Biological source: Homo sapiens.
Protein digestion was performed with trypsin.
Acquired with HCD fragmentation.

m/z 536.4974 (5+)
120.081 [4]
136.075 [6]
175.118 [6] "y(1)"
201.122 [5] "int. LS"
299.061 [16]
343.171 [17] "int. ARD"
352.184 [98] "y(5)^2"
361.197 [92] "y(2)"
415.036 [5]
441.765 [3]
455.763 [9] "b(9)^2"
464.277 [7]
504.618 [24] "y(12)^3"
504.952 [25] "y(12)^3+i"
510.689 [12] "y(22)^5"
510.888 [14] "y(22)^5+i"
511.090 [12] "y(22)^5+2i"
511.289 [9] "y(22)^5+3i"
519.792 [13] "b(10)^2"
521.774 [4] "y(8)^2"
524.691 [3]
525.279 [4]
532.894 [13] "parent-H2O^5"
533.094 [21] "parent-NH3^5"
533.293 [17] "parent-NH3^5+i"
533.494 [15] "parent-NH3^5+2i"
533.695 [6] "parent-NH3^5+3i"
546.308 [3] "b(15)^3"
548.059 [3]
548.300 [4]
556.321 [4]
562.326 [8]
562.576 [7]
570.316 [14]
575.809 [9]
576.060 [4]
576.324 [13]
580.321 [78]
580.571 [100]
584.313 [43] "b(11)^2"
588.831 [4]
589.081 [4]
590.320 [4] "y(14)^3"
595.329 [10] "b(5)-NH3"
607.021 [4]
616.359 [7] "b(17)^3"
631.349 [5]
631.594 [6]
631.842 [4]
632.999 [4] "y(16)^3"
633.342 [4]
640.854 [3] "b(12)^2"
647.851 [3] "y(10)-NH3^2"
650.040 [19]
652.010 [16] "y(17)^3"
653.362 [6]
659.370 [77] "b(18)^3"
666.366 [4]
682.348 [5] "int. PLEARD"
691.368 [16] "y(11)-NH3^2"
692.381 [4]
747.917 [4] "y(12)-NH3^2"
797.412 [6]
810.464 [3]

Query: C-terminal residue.
Arginine, i.e. R.

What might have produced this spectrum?
ERRLGIGGAQELSLRPLEARDWR
Confidence: 99%